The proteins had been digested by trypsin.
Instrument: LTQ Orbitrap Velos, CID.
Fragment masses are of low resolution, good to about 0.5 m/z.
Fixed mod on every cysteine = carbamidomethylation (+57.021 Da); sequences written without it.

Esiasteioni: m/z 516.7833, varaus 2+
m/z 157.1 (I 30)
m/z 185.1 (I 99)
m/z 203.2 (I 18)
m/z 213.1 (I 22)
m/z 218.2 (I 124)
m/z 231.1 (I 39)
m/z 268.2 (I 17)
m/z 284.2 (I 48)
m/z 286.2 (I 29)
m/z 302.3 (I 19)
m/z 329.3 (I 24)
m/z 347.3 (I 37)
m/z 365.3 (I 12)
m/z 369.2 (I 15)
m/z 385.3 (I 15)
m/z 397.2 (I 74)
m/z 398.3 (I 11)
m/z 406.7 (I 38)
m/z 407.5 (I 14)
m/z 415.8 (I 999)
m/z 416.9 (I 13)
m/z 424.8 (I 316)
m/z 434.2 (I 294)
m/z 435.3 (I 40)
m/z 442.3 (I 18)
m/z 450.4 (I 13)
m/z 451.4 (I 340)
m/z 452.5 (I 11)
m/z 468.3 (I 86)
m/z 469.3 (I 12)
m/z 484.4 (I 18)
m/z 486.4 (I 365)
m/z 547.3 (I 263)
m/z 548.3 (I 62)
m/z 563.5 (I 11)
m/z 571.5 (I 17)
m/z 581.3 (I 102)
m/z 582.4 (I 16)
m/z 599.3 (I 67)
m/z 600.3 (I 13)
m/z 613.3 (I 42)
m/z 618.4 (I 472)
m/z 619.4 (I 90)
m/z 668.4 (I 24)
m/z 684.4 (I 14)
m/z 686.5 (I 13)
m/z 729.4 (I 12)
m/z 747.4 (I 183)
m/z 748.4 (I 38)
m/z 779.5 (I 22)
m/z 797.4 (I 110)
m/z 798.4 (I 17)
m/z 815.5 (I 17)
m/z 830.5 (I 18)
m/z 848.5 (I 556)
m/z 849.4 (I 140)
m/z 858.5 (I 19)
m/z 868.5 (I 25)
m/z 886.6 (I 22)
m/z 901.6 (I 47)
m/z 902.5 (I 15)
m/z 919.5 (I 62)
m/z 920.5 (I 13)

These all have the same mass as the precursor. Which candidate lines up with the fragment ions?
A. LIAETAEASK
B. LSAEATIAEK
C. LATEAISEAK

C
Ion matches (b and y): 4 for A, 5 for B and 16 for C.

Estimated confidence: 99%
Annotation: 157.1 a2; 185.1 b2; 218.2 y2; 286.2 b3; 329.3 y3-H2O; 347.3 y3; 397.2 b4-H2O; 398.3 b4-H2O isotope; 415.8 y8-H2O++; 424.8 y8++; 434.2 y4; 435.3 y4 isotope; 451.4 y9-H2O++; 468.3 b5-H2O; 469.3 b5-H2O isotope; 486.4 b5; 547.3 y5; 548.3 y5 isotope; 581.3 b6-H2O; 582.4 b6-H2O isotope; 599.3 b6; 618.4 y6; 619.4 y6 isotope; 668.4 b7-H2O; 747.4 y7; 748.4 y7 isotope; 797.4 b8-H2O; 798.4 b8-H2O isotope; 848.5 y8; 849.4 y8 isotope; 868.5 b9-H2O; 886.6 b9; 901.6 y9-H2O; 919.5 y9; 920.5 y9 isotope